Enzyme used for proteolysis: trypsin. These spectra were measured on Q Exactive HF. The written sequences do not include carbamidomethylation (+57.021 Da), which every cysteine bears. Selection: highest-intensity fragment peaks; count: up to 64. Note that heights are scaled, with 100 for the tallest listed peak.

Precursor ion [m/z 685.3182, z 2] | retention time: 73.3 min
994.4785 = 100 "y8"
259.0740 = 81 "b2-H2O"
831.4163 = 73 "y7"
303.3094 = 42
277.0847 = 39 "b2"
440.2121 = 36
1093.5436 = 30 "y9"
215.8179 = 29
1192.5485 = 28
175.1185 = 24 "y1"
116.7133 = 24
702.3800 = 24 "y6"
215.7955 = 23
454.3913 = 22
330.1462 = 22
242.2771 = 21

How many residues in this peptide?
A total of 11 residues.

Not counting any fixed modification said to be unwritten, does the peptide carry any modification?
Yes, the peptide bears oxidation on M2.

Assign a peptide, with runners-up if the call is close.
* EM(+15.99)VYEDLVAER 99%

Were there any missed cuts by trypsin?
No.

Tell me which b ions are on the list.
b2.

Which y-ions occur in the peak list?
y1, y6, y7, y8 and y9.

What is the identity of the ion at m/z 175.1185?
m/z 175.1185 is labelled y1, which refers to the last residue (R), charge 1+.